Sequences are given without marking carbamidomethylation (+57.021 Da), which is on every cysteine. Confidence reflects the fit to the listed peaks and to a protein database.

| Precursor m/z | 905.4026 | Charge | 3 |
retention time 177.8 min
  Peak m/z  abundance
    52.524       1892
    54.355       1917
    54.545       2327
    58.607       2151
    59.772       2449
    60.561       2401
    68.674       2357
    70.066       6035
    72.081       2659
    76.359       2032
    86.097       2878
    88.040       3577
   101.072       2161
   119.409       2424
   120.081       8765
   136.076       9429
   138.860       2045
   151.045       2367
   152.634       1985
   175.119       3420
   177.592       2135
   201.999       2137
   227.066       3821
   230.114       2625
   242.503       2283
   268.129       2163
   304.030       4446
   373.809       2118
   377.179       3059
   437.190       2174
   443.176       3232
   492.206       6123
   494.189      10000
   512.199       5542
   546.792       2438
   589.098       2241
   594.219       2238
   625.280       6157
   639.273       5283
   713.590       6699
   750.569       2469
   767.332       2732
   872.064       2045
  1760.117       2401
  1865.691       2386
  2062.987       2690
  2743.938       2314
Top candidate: (ac)-SDPTSIAQQFTQFYYQQFDSDR - strong
PTMs: acetylation on the N-terminus
Calculated monoisotopic mass: 2713.1932 Da
Error: -2.7 ppm
Explained intensity: 47%
Bond coverage: 6 of 21
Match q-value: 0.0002
Taxon: Cryptococcus neoformans
Neutral mass: 2713.186 Da
Fragment annotation: 70.07 (Imm-P) | 86.10 (Imm-L/I) | 88.04 (Imm-D) | 101.07 (Imm-Q) | 120.08 (Imm-F) | 136.08 (Imm-Y) | 175.12 (y1) | 227.07 (b2-H2O) | 230.11 (int. TQ) | 377.18 (y3) | 443.18 (b4) | 492.21 (y4) | 512.20 (b5-H2O) | 625.28 (b6-H2O) | 639.27 (y5) | 767.33 (y6)

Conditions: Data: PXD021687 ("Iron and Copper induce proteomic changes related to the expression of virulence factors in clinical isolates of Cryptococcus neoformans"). Sampled organism(s): Cryptococcus neoformans VNI. Sample details: strain: clinical isolate 2807 (VNI); material: cytoplasmic protein extract of yeast cells; medium: minimal medium. The protein sample was treated with trypsin for digestion. The mass spectrometer used for acquisition was Q Exactive HF.